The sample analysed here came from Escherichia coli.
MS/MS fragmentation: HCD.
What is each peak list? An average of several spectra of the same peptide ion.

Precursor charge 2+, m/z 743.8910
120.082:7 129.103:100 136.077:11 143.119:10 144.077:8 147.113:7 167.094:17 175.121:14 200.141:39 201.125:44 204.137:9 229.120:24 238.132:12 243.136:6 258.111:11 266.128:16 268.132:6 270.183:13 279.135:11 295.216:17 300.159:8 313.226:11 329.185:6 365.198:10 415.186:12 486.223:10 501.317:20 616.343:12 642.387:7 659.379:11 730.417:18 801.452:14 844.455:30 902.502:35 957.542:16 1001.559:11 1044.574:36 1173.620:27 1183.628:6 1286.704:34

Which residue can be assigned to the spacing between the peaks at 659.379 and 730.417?
That is a gap of 71.038, so it matches alanine (A) (residue mass 71.037).

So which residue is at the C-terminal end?
Lysine (K).

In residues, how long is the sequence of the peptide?
15 residues.

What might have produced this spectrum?
DIADAVTAAGVE[Carbamidomethyl]VAK [high]

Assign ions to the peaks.
y1 147.113, y6 659.379, y7 730.417, y8 801.452, y9 902.502, b2 229.120, b3 300.159, b4 415.186, b5 486.223, y1-H2O 129.103, y2-H2O 200.141, a2 201.125, internal ADA 258.111

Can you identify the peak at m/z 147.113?
The ion y1 accounts for m/z 147.113: the last residue (K), charge 1+.